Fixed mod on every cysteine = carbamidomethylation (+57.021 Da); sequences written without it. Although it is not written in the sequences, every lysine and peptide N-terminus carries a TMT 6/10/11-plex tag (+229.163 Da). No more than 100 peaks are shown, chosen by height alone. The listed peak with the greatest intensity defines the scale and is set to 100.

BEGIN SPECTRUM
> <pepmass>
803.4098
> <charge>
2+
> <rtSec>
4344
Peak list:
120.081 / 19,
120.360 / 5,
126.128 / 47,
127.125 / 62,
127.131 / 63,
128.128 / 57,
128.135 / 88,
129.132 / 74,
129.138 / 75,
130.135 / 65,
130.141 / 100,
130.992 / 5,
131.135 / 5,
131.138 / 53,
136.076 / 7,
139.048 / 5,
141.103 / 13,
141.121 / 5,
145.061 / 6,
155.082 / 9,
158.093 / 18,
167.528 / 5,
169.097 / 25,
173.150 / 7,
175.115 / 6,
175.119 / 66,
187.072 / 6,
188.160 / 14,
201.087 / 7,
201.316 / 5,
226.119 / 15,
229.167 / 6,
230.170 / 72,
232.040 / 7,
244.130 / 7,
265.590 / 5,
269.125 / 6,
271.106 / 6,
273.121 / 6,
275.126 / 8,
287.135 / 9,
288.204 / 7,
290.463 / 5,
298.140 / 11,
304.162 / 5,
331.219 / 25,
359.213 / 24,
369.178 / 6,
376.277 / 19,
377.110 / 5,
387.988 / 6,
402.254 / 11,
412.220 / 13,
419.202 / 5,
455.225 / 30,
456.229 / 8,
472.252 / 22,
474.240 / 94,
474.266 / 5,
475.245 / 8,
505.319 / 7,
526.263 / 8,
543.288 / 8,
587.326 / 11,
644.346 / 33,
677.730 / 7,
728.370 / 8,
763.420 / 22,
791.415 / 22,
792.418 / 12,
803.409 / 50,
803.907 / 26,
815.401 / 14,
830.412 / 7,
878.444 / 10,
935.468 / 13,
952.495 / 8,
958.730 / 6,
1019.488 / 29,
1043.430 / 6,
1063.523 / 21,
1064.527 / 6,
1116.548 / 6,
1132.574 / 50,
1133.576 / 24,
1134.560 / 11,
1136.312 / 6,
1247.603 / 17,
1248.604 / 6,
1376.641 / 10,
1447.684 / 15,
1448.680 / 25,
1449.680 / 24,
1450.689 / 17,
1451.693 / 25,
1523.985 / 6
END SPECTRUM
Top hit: EDLGFSGQAPAER, probability 0.99
Formula: C66[13C]4H109N18[15N]O24
Error: +3.3 ppm
Intensity explained: 80%
Backbone bonds with an ion: 11 of 12
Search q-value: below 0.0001
Protein: Prosaposin receptor GPR37 (Gpr37, Q9QY42)
Residues: 393-405
Protein's organism: Mus musculus
Identified fragments:
* 120.081 = F immonium
* 126.128 = reporter
* 127.125 = reporter
* 127.131 = reporter
* 128.128 = reporter
* 128.135 = reporter
* 129.132 = reporter
* 129.138 = reporter
* 130.135 = reporter
* 130.141 = reporter
* 131.135 = reporter
* 131.138 = reporter
* 141.103 = AP-CO internal
* 145.061 = SG internal
* 158.093 = y1-NH3
* 169.097 = AP internal
* 175.119 = y1
* 201.087 = AE internal
* 230.170 = tag ion
* 273.121 = SGQ internal
* 287.135 = y2-NH3
* 298.140 = PAE internal
* 304.162 = y2
* 331.219 = a1
* 359.213 = b1
* 369.178 = APAE internal
* 455.225 = y4-NH3
* 456.229 = y4-NH3 iso1
* 472.252 = y4
* 474.240 = b2
* 475.245 = b2 iso1
* 526.263 = y5-NH3
* 543.288 = y5
* 587.326 = b3
* 644.346 = b4
* 728.370 = y7
* 763.420 = a5
* 791.415 = b5
* 792.418 = b5 iso1
* 803.409 = precursor 2+
* 803.907 = precursor 2+ iso1
* 815.401 = y8
* 878.444 = b6
* 935.468 = b7
* 1019.488 = y10
* 1063.523 = b8
* 1064.527 = b8 iso1
* 1116.548 = b9-H2O
* 1132.574 = y11
* 1133.576 = y11 iso1
* 1134.560 = b9
* 1247.603 = y12
* 1248.604 = y12 iso1

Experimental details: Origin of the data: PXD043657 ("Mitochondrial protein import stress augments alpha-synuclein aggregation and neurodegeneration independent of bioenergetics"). The sample originates from Mus musculus. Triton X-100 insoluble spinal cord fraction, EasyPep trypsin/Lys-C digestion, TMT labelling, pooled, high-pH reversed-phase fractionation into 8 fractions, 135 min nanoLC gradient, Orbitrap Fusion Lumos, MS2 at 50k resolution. Conditions of this sample: material: spinal cord, Triton X-100 insoluble fraction; extract: 0.5% Triton X-100 insoluble fraction. The peptides come from proteins digested with trypsin. What were the spectra measured on? Orbitrap Fusion Lumos.